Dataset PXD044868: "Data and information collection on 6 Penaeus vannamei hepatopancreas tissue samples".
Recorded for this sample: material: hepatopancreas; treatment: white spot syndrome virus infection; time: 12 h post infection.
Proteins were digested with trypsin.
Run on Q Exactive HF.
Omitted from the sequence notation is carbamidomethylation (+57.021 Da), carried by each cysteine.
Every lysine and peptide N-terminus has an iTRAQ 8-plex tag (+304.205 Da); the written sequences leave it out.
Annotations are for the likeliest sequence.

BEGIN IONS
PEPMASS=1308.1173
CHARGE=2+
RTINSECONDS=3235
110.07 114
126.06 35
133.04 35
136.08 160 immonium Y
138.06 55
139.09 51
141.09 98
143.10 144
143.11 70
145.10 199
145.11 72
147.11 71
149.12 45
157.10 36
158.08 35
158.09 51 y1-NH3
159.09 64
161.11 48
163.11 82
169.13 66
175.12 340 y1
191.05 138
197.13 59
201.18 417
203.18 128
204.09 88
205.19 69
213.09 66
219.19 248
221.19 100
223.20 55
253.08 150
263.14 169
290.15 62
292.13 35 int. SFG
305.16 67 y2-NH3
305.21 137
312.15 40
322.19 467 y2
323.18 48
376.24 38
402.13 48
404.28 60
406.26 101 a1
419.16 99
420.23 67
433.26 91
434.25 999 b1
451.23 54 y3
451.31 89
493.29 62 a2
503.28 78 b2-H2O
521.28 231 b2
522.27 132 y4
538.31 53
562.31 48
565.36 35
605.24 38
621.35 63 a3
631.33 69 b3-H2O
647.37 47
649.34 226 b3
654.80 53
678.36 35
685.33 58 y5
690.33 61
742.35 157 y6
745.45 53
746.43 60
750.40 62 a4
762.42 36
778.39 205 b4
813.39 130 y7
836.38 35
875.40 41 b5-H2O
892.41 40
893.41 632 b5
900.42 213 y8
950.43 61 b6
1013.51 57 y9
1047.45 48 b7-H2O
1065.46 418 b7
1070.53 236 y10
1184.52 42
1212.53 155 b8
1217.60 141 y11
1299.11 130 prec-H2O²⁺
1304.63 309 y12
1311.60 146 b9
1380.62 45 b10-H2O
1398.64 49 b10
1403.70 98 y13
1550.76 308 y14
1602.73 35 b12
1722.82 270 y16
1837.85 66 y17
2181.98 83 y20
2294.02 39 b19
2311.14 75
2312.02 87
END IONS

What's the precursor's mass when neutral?
Taking the proton mass 1.00728 off the m/z and then multiplying by 2 gives 2614.220 Da.

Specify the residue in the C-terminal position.
Residue: arginine (R).

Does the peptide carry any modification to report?
No, none to report.

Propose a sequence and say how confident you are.
ESQEDGDFVSFGLSAGYAEFR, 99%

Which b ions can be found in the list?
b1, b2, b3, b4, b5, b6, b7, b8, b9, b10, b12 and b19.

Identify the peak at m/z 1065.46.
Ion: b7. m/z: 1065.46. Corresponds to the first 7 residues (ESQEDGD), charge 1+.

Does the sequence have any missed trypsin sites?
Zero missed sites.